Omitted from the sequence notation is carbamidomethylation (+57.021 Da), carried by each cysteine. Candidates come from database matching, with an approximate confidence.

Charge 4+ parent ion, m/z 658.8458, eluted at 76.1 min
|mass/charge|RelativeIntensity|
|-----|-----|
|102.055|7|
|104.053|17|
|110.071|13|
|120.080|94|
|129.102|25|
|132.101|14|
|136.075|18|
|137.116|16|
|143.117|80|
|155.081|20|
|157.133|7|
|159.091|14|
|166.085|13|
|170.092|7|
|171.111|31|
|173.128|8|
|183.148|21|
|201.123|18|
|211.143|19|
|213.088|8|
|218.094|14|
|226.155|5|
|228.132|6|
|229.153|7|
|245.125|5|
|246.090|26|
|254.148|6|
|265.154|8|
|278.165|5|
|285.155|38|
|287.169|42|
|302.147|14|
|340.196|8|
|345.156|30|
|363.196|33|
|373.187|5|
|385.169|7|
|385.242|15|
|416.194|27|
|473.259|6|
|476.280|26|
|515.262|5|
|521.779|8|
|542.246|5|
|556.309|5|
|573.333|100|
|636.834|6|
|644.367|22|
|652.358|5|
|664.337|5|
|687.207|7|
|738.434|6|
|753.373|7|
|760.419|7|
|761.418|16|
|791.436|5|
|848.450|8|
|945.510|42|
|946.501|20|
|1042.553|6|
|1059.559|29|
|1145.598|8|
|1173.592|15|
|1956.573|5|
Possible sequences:
- AVNMVPFPRLHFFMPGFAPLTSR: near certain
Mods: none | Precursor mass error: -2.5 ppm | Observed mass: 2631.354 Da
Matched peaks:
immonium M	104.053
immonium H	110.071
immonium F	120.080
a2	143.117
internal-PG	155.081
b2	171.111
internal-PL-CO	183.148
internal-PL	211.143
internal-NM-CO	218.094
y2-NH3	245.125
internal-NM	246.090
y5-H2O++	278.165
b3	285.155
y5++	287.169
internal-PGF	302.147
internal-VNM	345.156
y3	363.196
internal-PGFA	373.187
b4	416.194
y9++	473.259
y4	476.280
b5	515.262
y5-NH3	556.309
y5	573.333
y6	644.367
y7	791.436
y8	848.450
y9	945.510
y18++	1059.559

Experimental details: The sample was prepared from Homo sapiens. The sample: material: cell lysate; method: SILAC, Q Exactive; silac pair: MCF-10A vs MCF-7. Precursor fragmentation: HCD.